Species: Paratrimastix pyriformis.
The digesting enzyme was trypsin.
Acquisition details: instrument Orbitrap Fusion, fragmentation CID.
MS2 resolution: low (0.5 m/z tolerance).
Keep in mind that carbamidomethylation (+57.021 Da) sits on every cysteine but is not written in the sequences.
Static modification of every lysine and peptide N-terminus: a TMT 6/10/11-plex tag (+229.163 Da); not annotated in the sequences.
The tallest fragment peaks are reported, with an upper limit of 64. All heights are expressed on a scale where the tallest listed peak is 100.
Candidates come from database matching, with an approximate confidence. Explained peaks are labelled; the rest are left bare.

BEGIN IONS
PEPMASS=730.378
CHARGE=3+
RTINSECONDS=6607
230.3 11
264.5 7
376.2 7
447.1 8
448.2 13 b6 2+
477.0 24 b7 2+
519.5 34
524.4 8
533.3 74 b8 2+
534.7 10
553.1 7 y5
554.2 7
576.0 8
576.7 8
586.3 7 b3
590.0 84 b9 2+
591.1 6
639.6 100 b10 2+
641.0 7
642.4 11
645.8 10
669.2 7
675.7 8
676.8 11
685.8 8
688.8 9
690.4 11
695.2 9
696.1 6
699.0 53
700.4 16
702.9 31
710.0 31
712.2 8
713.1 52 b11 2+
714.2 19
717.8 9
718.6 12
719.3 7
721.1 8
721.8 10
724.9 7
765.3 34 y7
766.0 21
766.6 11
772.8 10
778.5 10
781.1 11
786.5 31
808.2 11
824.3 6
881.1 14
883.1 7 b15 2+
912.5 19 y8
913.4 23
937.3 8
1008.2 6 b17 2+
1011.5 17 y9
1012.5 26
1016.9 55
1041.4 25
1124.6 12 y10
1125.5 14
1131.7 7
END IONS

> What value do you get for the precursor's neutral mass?
2188.112 Da, obtained as 3 × (m/z − 1.00728).

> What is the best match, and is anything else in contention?
DLQHGDGLIVFPDGASYR
P(correct): 99%